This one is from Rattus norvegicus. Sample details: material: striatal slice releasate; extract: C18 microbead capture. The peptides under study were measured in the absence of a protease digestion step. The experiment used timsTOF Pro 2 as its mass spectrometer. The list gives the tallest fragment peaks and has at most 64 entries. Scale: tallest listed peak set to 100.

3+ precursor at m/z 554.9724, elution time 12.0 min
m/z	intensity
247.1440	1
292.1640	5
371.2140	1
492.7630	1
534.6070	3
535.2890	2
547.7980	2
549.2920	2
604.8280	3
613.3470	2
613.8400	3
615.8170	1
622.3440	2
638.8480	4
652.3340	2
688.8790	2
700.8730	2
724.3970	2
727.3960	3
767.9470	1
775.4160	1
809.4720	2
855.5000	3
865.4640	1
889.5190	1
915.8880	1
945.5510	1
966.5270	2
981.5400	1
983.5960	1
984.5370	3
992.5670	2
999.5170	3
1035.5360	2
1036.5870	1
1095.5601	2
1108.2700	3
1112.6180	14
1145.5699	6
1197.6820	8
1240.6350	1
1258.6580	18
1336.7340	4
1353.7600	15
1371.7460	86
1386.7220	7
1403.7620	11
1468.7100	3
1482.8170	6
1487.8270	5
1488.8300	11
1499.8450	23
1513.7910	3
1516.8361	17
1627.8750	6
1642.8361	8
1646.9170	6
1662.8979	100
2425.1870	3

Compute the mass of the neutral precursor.
Computed: 1661.895 Da. Method: (m/z − 1.00728) × 3.

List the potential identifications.
  YKIIRTNEKEQLQ, almost certain

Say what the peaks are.
1145.57 is y9+ | 1258.66 is y10+ | 1371.75 is y11+ | 1499.85 is y12+ | 292.16 is b2+ | 889.52 is b7+ | 1403.76 is b11+ | 1516.84 is b12+ | 1482.82 is y12-NH3+ | 1386.72 is b11-NH3+ | 1488.83 is a12+ | 549.29 is p-NH3+++ | 1662.90 is p+

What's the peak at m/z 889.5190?
The signal at m/z 889.5190 corresponds to b7+, namely the first 7 residues (YKIIRTN), charge 1+.

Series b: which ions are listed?
b2, b7, b11 and b12.

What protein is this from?
Alpha-internexin (Ina, P23565), residues 87 to 99.